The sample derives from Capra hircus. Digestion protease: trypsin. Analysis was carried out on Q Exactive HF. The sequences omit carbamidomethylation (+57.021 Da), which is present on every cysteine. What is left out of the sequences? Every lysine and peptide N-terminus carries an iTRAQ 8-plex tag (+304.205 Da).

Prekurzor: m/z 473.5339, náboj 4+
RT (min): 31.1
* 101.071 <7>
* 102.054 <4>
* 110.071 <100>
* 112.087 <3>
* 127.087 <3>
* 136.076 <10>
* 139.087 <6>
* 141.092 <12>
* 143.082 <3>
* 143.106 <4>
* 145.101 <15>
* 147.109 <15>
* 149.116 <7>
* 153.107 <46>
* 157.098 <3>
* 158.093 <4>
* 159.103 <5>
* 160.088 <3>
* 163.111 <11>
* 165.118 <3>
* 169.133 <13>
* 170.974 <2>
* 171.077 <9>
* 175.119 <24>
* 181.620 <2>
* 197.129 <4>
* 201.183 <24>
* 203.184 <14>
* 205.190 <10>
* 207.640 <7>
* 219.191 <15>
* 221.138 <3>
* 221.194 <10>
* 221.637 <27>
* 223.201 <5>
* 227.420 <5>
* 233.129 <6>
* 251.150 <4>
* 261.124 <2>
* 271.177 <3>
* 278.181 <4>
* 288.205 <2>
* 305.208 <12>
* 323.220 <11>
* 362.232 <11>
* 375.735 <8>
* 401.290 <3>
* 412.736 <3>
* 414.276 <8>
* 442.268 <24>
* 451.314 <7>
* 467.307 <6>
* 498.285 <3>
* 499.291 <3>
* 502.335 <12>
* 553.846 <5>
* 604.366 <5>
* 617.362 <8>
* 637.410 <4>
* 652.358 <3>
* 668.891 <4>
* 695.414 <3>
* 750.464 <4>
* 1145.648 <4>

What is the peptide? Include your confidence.
1. HLETGKDTLLR (99%)

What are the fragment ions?
102.05: immonium E | 110.07: immonium H | 112.09: immonium R-NH3 | 158.09: y1-NH3 | 175.12: y1 | 221.64: b1++ | 271.18: y2-NH3 | 278.18: b2++ | 288.21: y2 | 401.29: y3 | 412.74: b5-H2O++ | 414.28: a1 | 442.27: b1 | 502.34: y4 | 553.85: y7++ | 604.37: y8++ | 617.36: y5 | 668.89: y9++ | 695.41: b7++

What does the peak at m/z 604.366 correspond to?
You are looking at y8++ at m/z 604.366, which corresponds to the last 8 residues (TGKDTLLR), charge 2+.

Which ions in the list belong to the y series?
y1, y2, y3, y4, y5, y7, y8 and y9.

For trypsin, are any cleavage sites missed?
1 skipped, after K6.